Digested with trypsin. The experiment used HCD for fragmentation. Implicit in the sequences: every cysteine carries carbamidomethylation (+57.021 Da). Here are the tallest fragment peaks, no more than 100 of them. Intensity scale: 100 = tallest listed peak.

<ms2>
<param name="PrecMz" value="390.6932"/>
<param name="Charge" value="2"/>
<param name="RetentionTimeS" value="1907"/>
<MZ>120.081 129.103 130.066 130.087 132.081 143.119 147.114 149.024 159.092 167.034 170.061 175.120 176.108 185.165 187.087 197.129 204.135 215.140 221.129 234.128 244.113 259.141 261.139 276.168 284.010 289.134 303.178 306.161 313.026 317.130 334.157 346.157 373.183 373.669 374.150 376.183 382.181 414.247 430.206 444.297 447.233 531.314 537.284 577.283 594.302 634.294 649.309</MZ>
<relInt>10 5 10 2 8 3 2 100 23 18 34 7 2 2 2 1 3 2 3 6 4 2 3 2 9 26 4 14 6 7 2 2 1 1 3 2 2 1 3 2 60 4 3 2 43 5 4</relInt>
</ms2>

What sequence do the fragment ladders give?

The neutral mass calculated from the precursor m/z 390.6932 and charge 2+ is 779.372 Da.

Here is the y series, read from the C-terminus and starting from water plus a proton (19.018):
y1 175.120: +156.102 = R
y2 276.168: +101.048 = T
y4 447.233: +171.065 = a gap that could be G + N
y5 594.302: +147.069 = F
Remainder from the last y ion to MH+: 186.08 = W

From these steps alone: WF[gap 171.065]TR.

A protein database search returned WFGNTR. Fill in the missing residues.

GN accounts for the 171.065 gap (calc. 171.064).
The peptide's calculated mass is 779.371 Da.

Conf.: 95%
Matched peaks:
120.081 F immonium
159.092 W immonium
175.120 y1
259.141 y2-NH3
276.168 y2
306.161 a2
334.157 b2
373.183 y3-NH3
382.181 precursor-NH3(2+)
430.206 y4-NH3
447.233 y4
594.302 y5